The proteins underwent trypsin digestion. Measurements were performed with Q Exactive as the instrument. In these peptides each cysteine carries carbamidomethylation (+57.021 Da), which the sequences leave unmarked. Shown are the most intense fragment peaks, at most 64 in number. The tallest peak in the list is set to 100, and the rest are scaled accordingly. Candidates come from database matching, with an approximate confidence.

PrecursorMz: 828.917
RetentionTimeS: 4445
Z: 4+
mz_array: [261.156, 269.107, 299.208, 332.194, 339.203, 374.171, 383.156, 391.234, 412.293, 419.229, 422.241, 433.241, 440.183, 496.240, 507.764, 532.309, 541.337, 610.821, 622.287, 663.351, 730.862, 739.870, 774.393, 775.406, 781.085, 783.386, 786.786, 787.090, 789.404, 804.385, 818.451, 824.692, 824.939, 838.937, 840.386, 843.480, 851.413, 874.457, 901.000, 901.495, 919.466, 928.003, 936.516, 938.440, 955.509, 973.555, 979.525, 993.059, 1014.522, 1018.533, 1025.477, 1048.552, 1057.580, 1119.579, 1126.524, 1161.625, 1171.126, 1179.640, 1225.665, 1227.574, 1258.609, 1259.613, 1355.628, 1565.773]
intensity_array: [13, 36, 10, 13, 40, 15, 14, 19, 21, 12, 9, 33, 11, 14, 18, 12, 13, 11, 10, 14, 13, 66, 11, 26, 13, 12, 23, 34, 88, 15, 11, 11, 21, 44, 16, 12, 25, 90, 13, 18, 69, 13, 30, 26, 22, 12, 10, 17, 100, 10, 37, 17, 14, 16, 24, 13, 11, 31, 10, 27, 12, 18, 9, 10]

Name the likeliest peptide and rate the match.
1) MHGFNRPLGPIGSNVVAPLQTTSSGMMVTANK (probable)

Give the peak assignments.
m/z 874.457: b17^2
m/z 789.404: b15^2
m/z 739.870: b14^2
m/z 838.937: b16^2
m/z 339.203: PLQ internal
m/z 1025.477: y10
m/z 269.107: b2
m/z 433.241: y4
m/z 1227.574: y12
m/z 938.440: y9
m/z 851.413: y8
m/z 1126.524: y11
m/z 840.386: b7
m/z 663.351: y6
m/z 261.156: y2
m/z 730.862: b14-18^2
m/z 332.194: y3
m/z 783.386: y15^2
m/z 532.309: y5
m/z 610.821: b11^2
m/z 1565.773: y15
m/z 979.525: b19^2
m/z 1355.628: y13
Likely co-fragmented peptide: YFEVTVPEGAYNLR/2 at m/z 829.42, with b3 440.183, y8 919.466, y9 1018.533, y10 1119.579